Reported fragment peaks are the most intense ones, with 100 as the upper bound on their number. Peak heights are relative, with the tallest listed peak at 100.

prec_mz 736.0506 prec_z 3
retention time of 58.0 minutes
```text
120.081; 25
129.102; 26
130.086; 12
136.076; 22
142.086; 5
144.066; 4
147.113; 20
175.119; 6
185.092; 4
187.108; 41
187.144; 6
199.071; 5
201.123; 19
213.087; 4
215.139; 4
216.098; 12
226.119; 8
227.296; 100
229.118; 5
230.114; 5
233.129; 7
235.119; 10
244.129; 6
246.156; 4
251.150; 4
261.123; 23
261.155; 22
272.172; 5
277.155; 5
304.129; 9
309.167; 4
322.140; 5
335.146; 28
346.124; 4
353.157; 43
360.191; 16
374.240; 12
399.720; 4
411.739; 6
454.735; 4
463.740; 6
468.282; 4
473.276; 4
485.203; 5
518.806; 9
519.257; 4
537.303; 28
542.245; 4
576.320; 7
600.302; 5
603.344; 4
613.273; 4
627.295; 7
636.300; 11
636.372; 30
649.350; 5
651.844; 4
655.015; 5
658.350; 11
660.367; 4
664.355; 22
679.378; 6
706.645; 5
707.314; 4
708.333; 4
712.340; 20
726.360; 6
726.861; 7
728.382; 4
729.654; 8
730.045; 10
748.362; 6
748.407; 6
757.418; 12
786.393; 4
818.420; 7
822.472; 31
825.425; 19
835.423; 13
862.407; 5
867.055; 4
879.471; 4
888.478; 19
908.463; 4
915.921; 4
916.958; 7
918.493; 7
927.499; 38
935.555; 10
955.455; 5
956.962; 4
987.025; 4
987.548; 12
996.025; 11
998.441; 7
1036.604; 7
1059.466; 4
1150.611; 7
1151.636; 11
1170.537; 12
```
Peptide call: SQHPYVLTEDTLK[Carboxymethyl]VYLNK (medium)
Fragment annotation: 129.102 y1-18, 130.086 y1-17, 136.076 Imm-Y, 147.113 y1, 187.144 int(LT-28), 199.071 b2-17, 215.139 int(LT), 216.098 b2, 233.129 int(PY-28), 235.119 int(HP), 244.129 y2-17, 261.123 int(PY), 261.155 y2, 277.155 int(YL), 335.146 b3-18, 346.124 int(TED), 353.157 b3, 360.191 int(PYV), 374.240 y3, 411.739 y6^2, 454.735 b8-18^2, 463.740 b8^2, 468.282 y7^2, 473.276 int(PYVL), 518.806 y8^2, 519.257 b9-18^2, 537.303 y4, 576.320 y9^2, 613.273 b5, 627.295 b11-18^2, 636.300 b11^2, 636.372 y5, 664.355 y16^3, 712.340 b6, 730.045 precursor-18^3, 822.472 y6, 825.425 b7, 835.423 b14^2, 908.463 b8-18, 916.958 b15^2, 918.493 y15-18^2, 927.499 y15^2, 935.555 y7, 987.025 y16-18^2, 996.025 y16^2, 1036.604 y8, 1151.636 y9, 1170.537 b10

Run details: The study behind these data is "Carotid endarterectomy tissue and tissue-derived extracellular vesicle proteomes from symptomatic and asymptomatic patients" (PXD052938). Material from Homo sapiens was analysed. The proteins underwent trypsin digestion. Instrument: Orbitrap Exploris 480, HCD.